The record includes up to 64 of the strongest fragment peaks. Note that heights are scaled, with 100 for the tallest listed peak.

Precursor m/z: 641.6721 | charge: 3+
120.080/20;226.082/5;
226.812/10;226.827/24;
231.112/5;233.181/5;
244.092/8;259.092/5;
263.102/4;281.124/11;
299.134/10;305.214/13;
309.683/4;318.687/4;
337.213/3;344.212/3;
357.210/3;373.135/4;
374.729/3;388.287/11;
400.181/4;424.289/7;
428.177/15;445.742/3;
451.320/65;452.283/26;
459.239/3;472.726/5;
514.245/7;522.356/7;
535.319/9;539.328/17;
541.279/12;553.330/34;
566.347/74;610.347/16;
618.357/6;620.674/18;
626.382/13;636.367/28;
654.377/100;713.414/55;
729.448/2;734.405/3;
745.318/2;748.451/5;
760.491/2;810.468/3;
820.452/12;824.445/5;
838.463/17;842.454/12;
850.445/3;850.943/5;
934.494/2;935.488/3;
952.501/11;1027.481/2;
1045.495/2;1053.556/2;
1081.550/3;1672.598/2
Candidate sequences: {"[+304.2071]-FTTPSNEEFDK[+304.2071]": "near certain"}
Modified residues: a TMTpro tag on the N-terminus and a TMTpro tag on K11
Monoisotopic mass: 1921.9919 Da
Mass error: +1.4 ppm
Matched intensity: 75%
Cleavages seen: 9 of 10
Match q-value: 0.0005
From protein: Methylase (Bd3687, Q6MH69)
Order not shown by the fragments: P4-S5
Peaks accounted for: 120.08 (immonium F) | 226.08 (internal NE-H2O) | 244.09 (internal NE) | 259.09 (internal EE) | 263.10 (internal FD) | 281.12 (internal PSN-H2O) | 299.13 (internal PSN) | 305.21 (cleaved tag) | 357.21 (y3²⁺) | 373.14 (internal NEE) | 400.18 (internal TPSN) | 424.29 (a1) | 428.18 (internal PSNE) | 451.32 (y1) | 452.28 (b1) | 535.32 (b2-H2O) | 553.33 (b2) | 566.35 (y2) | 626.38 (a3) | 636.37 (b3-H2O) | 654.38 (b3) | 713.41 (y3) | 810.47 (a5) | 820.45 (b5-H2O) | 824.45 (y4-H2O) | 838.46 (b5) | 842.45 (y4) | 934.49 (b6-H2O) | 952.50 (b6) | 1053.56 (a7) | 1081.55 (b7)

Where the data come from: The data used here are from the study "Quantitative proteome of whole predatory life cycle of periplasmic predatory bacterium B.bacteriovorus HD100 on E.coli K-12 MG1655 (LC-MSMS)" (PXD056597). The sample originates from Bdellovibrio bacteriovorus HD100. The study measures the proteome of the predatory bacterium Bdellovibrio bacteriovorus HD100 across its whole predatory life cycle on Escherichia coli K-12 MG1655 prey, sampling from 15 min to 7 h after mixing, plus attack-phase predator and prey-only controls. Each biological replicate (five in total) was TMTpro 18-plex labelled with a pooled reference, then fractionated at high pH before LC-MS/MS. The sample: strain: HD100 and K-12 MG1655; material: cell pellet; genotype: wild type; medium: Ca/HEPES buffer. Enzyme used for proteolysis: trypsin. The spectra were recorded on Orbitrap Fusion Lumos.